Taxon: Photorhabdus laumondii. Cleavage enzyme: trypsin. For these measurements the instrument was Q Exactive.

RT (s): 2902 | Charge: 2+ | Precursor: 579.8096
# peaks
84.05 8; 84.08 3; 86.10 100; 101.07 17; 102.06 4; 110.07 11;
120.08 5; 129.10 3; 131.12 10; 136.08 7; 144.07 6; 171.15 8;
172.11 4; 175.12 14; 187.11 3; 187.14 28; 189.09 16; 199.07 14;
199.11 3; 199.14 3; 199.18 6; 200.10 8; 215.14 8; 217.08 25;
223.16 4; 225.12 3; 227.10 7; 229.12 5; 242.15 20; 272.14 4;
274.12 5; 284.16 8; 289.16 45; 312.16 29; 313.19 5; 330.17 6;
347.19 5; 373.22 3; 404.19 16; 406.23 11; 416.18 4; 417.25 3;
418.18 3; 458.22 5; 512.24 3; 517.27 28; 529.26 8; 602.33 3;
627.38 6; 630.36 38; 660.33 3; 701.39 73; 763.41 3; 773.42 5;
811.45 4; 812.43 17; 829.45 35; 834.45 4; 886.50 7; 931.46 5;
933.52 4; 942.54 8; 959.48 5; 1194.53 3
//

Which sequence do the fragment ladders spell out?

The precursor at m/z 579.8096, charge 2+, has a neutral mass of 1157.605 Da.

y series from the C-terminal end, starting value H2O + H+ (19.018):
y1 175.12: +156.10 = R
y2 289.16: +114.04 = N
y3 404.19: +115.03 = D
y4 517.27: +113.08 = L/I
y5 630.36: +113.09 = L/I
y6 701.39: +71.03 = A
y7 829.45: +128.06 = Q
y8 942.54: +113.09 = L/I
Mass difference, last y ion to MH+: 216.07 = maybe D + T, or E + S; order not shown

Reading from the N-terminal end, the b series starts at a proton (1.007):
b2 217.08: +216.07 = maybe D + T, or E + S; order not shown
b3 330.17: +113.09 = L/I
b4 458.22: +128.05 = Q
b5 529.26: +71.04 = A

These steps get as far as [216.07]LQALLDNR, leaving the gaps open. L stands for leucine or isoleucine, which have the same mass.

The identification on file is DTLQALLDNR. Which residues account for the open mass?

DT weighs 216.075, for the gap of 216.07.
Its calculated mass is 1157.604 Da, and the precursor gives 1157.605.

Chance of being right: 99%
Ions assigned:
m/z 84.05: imm(Q-NH3)
m/z 86.10: imm(L/I)
m/z 101.07: imm(Q)
m/z 172.11: internal QA-CO
m/z 175.12: y1
m/z 187.14: internal TL-CO
m/z 189.09: a2
m/z 199.07: b2-H2O
m/z 200.10: internal QA
m/z 215.14: internal TL
m/z 217.08: b2
m/z 229.12: internal LD
m/z 242.15: internal LQ
m/z 272.14: y2-NH3
m/z 289.16: y2
m/z 312.16: b3-H2O
m/z 313.19: internal LQA
m/z 330.17: b3
m/z 404.19: y3
m/z 406.23: y7-H2O(2+)
m/z 458.22: b4
m/z 512.24: b5-NH3
m/z 517.27: y4
m/z 529.26: b5
m/z 630.36: y5
m/z 701.39: y6
m/z 811.45: y7-H2O
m/z 812.43: y7-NH3
m/z 829.45: y7
m/z 942.54: y8